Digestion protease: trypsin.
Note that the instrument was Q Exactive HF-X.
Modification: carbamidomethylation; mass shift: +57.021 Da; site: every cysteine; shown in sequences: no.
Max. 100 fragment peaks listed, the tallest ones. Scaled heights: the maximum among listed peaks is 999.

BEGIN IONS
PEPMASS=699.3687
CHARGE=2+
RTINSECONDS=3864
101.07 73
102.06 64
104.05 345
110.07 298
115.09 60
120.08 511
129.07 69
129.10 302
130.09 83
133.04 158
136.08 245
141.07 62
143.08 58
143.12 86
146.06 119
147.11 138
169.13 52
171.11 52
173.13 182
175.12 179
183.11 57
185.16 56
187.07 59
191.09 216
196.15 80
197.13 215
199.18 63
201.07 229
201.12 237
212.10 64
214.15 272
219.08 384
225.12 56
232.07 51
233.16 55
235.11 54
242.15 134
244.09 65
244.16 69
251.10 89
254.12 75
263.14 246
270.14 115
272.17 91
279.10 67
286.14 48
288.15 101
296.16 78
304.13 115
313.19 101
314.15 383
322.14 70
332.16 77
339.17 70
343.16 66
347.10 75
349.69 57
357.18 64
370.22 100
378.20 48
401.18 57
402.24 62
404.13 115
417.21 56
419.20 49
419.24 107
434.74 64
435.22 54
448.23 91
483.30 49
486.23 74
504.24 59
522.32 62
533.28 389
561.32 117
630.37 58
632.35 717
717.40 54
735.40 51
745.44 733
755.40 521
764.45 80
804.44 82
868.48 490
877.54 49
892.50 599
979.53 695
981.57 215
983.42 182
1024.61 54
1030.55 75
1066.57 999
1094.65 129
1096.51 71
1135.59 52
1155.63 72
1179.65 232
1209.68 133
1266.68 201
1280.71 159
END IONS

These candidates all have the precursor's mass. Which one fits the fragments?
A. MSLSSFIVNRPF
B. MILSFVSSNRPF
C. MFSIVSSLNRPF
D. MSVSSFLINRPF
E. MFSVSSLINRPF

A
Matched b and y ions: 14 for A, 5 for B, 5 for C, 7 for D and 5 for E.

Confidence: 0.99
Assigned peaks: 263.14 is y2, 419.24 is y3, 533.28 is y4, 632.35 is y5, 745.44 is y6, 892.50 is y7, 979.53 is y8, 1066.57 is y9, 1179.65 is y10, 1266.68 is y11, 219.08 is b2, 332.16 is b3, 419.20 is b4, 1135.59 is b10, 201.07 is b2-H2O, 314.15 is b3-H2O, 401.18 is b4-H2O, 191.09 is a2, 173.13 is int. SL-CO, 183.11 is int. SL-H2O, 201.12 is int. SL, 235.11 is int. SF, 270.14 is int. SLS-H2O, 288.15 is int. SLS, 304.13 is int. SSF-H2O, 322.14 is int. SSF, 370.22 is int. VNR, 435.22 is int. LSSF, 483.30 is int. IVNR, 104.05 is imm M, 120.08 is imm F